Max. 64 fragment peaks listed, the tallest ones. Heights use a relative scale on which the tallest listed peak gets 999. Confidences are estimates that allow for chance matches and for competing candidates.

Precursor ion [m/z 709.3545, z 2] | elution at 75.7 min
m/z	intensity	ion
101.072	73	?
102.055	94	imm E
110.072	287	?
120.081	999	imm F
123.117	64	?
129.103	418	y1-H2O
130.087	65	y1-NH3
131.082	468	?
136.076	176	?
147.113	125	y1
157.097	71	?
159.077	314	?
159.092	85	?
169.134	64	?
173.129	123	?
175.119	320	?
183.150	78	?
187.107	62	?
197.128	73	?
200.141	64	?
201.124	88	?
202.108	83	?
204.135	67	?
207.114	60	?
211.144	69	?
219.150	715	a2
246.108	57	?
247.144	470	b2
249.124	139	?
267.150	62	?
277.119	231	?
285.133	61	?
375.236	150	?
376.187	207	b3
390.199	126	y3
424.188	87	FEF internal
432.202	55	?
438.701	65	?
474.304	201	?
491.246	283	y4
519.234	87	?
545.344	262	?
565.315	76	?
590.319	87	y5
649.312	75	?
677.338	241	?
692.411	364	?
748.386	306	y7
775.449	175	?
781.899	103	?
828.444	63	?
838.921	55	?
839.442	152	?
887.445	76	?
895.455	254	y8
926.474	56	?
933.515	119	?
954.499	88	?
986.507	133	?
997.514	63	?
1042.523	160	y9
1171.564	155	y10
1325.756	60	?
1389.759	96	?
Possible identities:
1. VFEFFASVTNEK | 99%
PTMs: none
Theoretical neutral mass: 1416.6925 Da
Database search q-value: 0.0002
Protein match: Uncharacterized protein (Esi_0188_0057, D7FPD2)
Protein positions: 17-28
Species: Ectocarpus siliculosus

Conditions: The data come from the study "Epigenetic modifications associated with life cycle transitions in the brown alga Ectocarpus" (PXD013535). Sample organism: Ectocarpus siliculosus. Conditions of this sample: strain: Ec32; material: histones from isolated nuclei; extract: acid-extracted histones, SDS-PAGE gel band, protease digest. The peptides come from proteins digested with trypsin. Fragmentation: HCD; instrument: Q Exactive HF-X.